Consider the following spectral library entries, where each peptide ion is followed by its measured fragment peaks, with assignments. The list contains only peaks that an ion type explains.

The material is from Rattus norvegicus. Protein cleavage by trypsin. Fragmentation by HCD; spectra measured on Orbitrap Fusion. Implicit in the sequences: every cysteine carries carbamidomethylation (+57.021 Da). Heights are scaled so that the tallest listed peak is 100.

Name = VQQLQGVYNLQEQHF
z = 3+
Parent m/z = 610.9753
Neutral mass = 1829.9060
Product m/z	rel. int.	Ion
110.071	20	imm. H
120.081	16	imm. F
136.076	100	imm. Y
200.140	12	a2
228.134	22	b2
242.149	14	internal-QL
278.115	25	internal-YN
303.145	26	y2
356.193	27	b3
391.198	14	internal-YNL
431.203	14	y3
560.246	27	y4
654.359	27	b6
670.289	13	y5-H2O
671.285	20	y5-NH3
688.305	31	y5
753.422	21	b7
801.387	21	y6
915.426	28	y7
1078.497	28	y8
Probability: 0.99

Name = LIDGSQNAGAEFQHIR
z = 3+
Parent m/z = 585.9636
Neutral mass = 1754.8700
Product m/z	rel. int.	Ion
173.055	4	internal-DG
175.119	14	y1
199.180	100	a2
227.175	20	b2
242.078	5	internal-DGS-H2O
260.087	5	internal-DGS
288.203	8	y2
425.260	14	y3
479.247	4	y8++
553.320	11	y4
571.789	7	y10++
626.812	5	y11-H2O++
627.306	11	y11-NH3++
635.817	4	y11++
679.335	6	y12++
699.335	5	y13-NH3++
700.388	19	y5
707.843	14	y13++
756.357	8	y14-H2O++
756.846	24	y14-NH3++
765.358	46	y14++
821.902	10	y15++
829.433	19	y6
900.466	14	y7
940.461	4	y8-NH3
957.489	66	y8
1028.525	24	y9
1142.568	23	y10
Probability: 0.99